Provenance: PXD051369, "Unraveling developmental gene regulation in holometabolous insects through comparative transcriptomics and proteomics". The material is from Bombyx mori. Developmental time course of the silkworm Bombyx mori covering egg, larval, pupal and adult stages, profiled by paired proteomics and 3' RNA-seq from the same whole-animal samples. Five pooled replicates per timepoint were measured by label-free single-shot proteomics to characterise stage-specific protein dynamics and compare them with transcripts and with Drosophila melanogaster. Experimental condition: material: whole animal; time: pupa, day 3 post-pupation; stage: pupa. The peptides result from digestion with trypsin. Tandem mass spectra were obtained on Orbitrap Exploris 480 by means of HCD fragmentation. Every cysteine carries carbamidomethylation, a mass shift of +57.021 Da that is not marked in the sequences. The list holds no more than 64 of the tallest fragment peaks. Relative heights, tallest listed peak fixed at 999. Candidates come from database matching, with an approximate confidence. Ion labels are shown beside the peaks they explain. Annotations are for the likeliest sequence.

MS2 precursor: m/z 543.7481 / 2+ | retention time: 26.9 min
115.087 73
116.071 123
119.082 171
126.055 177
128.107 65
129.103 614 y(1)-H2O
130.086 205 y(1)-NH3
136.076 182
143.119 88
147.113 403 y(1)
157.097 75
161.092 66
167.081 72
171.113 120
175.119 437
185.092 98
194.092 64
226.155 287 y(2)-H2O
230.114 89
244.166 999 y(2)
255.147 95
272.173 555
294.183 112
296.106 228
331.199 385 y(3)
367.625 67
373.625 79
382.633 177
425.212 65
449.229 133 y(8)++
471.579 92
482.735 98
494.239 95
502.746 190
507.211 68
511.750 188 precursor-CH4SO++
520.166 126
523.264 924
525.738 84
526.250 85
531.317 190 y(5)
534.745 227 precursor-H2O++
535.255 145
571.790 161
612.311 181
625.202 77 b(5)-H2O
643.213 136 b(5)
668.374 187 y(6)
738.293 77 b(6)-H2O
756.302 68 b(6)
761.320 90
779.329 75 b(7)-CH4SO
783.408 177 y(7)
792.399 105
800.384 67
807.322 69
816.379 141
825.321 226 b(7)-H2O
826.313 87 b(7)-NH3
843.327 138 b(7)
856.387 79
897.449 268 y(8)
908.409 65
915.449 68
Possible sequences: {"[Acetyl]-M[Oxidation]NDHSISPK": "90%"}
Chemical formula: C44H71N13O17S
Theoretical neutral mass: 1085.4812 Da
Error: +0.4 ppm
Share of listed intensity explained: 45%
Cleavages seen: 8 of 8
Taxon: Bombyx mori
Neutral mass: 1085.482 Da